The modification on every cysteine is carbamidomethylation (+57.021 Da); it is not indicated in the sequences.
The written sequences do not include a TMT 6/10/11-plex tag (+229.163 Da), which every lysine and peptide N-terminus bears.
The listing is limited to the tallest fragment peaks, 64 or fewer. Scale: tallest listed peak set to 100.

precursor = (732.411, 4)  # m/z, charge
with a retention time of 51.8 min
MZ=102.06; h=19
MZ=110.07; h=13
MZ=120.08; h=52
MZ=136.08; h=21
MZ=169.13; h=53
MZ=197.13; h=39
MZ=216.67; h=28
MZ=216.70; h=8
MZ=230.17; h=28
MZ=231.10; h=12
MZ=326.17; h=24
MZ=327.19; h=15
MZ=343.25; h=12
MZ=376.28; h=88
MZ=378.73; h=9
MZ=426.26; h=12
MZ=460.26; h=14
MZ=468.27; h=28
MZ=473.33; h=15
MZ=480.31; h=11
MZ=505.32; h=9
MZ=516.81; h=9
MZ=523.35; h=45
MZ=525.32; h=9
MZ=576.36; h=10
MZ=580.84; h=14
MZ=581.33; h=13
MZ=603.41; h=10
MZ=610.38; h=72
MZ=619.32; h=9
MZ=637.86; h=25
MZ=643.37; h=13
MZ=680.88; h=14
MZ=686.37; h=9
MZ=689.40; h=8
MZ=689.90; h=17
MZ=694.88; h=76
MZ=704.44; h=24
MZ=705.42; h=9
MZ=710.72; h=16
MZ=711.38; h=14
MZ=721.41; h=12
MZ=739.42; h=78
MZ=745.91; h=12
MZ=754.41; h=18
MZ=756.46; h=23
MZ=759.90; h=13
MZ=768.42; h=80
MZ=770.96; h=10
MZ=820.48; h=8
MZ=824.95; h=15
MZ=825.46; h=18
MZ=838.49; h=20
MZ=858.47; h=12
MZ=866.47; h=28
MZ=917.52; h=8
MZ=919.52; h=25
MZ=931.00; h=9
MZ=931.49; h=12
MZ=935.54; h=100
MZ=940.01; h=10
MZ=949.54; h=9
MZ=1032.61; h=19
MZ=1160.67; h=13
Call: IHYLYLQNNFITELPVESFK
Confidence: 99%
Also possible: none
PTMs: only the fixed ones
Formula: C134[13C]8H214N28[15N]2O36
Calculated mass: 2925.6046 Da
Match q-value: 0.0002
Species: Rattus norvegicus
Fragment matches: 376.28 y1 +K, 523.35 y2 +F, 610.38 y3 +S, 739.42 y4 +E, 838.49 y5 +V, 935.54 y6 +P, 468.27 y6(2+), 343.25 b1 +I, 480.31 b2 +H, 643.37 b3 +Y, 756.46 b4 +L, 378.73 b4(2+), 919.52 b5 +Y, 460.26 b5(2+), 1032.61 b6 +L, 516.81 b6(2+), 1160.67 b7 +Q, 580.84 b7(2+), 637.86 b8(2+) +N, 694.88 b9(2+) +N, 768.42 b10(2+) +F, 824.95 b11(2+) +I, 940.01 b13(2+) +TE, 721.41 y4-H2O, 820.48 y5-H2O, 686.37 b9-NH3(2+), 759.90 b10-NH3(2+), 866.47 b12-H2O(2+), 931.00 b13-H2O(2+), 931.49 b13-NH3(2+), 169.13 int PV-CO, 197.13 int PV, 231.10 int TE, 326.17 int PVE, 102.06 immonium E, 110.07 immonium H, 120.08 immonium F, 136.08 immonium Y, 230.17 intact tag, 825.46 b11(2+) isotope

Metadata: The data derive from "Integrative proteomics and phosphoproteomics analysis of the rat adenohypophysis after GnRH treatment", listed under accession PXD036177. The sample under study is from Rattus norvegicus. Experimental condition: material: adenohypophysis; multiplexed conditions: negative control and GnRH (gonadorelin) treated. Cleavage enzyme: trypsin. Instrument: Q Exactive HF, HCD.